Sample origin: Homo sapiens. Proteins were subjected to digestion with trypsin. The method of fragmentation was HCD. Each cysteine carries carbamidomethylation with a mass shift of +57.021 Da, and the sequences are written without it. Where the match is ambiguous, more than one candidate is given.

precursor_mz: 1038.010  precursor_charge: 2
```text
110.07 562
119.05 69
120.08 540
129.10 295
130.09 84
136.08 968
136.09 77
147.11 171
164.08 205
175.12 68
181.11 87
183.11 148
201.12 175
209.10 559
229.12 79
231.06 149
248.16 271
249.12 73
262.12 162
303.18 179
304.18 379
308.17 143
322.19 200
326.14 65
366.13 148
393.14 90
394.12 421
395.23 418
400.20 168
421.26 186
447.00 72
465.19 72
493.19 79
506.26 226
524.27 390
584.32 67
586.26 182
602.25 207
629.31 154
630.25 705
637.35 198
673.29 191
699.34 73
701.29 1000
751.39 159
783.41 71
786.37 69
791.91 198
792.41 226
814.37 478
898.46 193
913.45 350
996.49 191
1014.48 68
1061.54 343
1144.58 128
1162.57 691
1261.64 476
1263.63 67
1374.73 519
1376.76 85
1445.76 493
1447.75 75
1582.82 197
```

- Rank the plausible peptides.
  1. N(+0.98)DYVHALVTYFNIEFTK, 0.99

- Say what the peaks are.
  y1+ (147.11); y2+ (248.16); y3+ (395.23); y4+ (524.27); y5+ (637.35); y6+ (751.39); y7+ (898.46); y8+ (1061.54); y9+ (1162.57); y10+ (1261.64); y11+ (1374.73); y12+ (1445.76); y13+ (1582.82); y13++ (791.91); b2+ (231.06); b3+ (394.12); b4+ (493.19); b5+ (630.25); b6+ (701.29); b7+ (814.37); b8+ (913.45); b9+ (1014.48); y1-H2O+ (129.10); y1-NH3+ (130.09); y4-H2O+ (506.26); y9-H2O+ (1144.58); y13-NH3++ (783.41); b9-H2O+ (996.49); a3+ (366.13); a4+ (465.19); a5+ (602.25); a6+ (673.29); a7+ (786.37); internal HA-CO (181.11); internal VT-H2O (183.11); internal VT (201.12); internal HA (209.10); internal FT (249.12); internal FN (262.12); internal VHA (308.17); internal HAL (322.19); internal YVH (400.20); internal VHAL (421.26); Imm-H (110.07); Imm-F (120.08); Imm-Y (136.08); y13++ 13C (792.41)

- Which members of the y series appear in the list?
  y1, y2, y3, y4, y5, y6, y7, y8, y9, y10, y11, y12 and y13.

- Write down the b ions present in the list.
  b2, b3, b4, b5, b6, b7, b8 and b9.

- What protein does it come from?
  Protein arginine N-methyltransferase 8 (PRMT8, Q9NR22), residues 301 to 317.